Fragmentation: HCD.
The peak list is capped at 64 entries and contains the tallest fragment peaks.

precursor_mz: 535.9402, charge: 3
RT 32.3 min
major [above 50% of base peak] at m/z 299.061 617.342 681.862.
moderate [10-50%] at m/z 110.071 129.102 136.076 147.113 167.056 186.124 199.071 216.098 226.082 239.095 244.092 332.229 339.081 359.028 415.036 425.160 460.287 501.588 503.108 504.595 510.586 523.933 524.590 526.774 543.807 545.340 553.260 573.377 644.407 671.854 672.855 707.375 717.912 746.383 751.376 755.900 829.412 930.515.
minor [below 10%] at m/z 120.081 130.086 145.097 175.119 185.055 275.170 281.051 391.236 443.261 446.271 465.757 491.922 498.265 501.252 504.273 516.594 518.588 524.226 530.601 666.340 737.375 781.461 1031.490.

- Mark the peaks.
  {"Imm-F": 120.08, "y1-18": 129.10, "y1-17": 130.09, "y1": 147.11, "a2": 216.10, "b2-18": 226.08, "b2": 244.09, "y3": 332.23, "y4-17": 443.26, "y4": 460.29, "y8(2+)": 465.76, "y9(2+)": 543.81, "y10(2+)": 617.34, "y11-18(2+)": 672.86, "y11(2+)": 681.86, "y12-18(2+)": 737.38, "y12(2+)": 746.38}

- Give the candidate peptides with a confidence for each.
  NEEFRPEMLQGKK
P(correct): 99%

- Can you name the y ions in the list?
  y1, y3, y4, y8, y9, y10, y11 and y12.

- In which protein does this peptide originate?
  11-beta-hydroxysteroid dehydrogenase 1 (HSD11B1, P28845), residues 24 to 36.

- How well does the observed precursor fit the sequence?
  The calculated m/z is 535.9400, so the error is +0.4 ppm.

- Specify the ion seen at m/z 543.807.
  The ion y9(2+) accounts for m/z 543.807: the last 9 residues (RPEMLQGKK), charge 2+.